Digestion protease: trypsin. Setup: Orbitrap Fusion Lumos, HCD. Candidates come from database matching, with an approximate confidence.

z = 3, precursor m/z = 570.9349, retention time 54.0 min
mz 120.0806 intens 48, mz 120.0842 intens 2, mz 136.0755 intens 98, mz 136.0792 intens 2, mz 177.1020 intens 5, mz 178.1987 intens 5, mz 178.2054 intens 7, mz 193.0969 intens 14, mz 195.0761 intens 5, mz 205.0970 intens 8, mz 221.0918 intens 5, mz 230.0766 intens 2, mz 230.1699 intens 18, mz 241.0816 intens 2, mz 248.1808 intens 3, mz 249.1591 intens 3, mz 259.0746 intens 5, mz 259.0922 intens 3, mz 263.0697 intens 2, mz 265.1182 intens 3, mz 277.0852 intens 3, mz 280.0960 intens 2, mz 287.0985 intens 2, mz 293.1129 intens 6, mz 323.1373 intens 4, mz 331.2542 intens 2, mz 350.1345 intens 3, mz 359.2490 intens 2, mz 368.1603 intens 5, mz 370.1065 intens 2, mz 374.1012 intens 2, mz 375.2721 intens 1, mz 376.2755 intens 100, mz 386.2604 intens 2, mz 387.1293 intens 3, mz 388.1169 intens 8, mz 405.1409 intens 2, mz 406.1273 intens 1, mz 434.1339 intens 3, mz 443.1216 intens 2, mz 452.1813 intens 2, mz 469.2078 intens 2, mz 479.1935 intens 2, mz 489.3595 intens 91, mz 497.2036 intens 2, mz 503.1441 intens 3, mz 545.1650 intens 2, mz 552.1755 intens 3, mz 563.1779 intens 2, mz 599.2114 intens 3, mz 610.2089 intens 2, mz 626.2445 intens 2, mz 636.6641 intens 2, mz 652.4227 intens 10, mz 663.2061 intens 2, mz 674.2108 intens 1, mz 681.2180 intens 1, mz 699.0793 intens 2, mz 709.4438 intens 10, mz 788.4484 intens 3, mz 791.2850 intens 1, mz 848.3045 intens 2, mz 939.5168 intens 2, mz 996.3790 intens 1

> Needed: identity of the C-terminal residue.
Lysine, K.

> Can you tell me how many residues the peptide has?
12 residues.

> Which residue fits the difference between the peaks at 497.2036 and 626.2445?
Gap of 129.0409 observed, consistent with residue mass 129.0426 for glutamate (E).

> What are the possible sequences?
  FGYEEM(+15.99)DNGYLK(+229.16) [0.99]

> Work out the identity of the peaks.
376.2755 -> y1, 136.0755 -> imm. Y, 489.3595 -> y2, 120.0806 -> imm. F, 230.1699 -> intact tag, 193.0969 -> internal GY-CO, 709.4438 -> y4, 652.4227 -> y3, 388.1169 -> internal EEM(+15.99)-H2O, 205.0970 -> b2, 293.1129 -> internal YE, 221.0918 -> internal GY, 177.1020 -> a2, 259.0746 -> internal EM(+15.99)-H2O, 368.1603 -> b3, 434.1339 -> internal M(+15.99)DNG, 265.1182 -> internal YE-CO, 277.0852 -> internal EM(+15.99), 259.0922 -> internal EE, 350.1345 -> internal GYE, 359.2490 -> y1-NH3, 287.0985 -> internal DNG, 263.0697 -> internal M(+15.99)D, 230.0766 -> internal DN, 626.2445 -> b5, 469.2078 -> a4, 479.1935 -> b4-H2O, 241.0816 -> internal EE-H2O, 497.2036 -> b4, 406.1273 -> internal EEM(+15.99)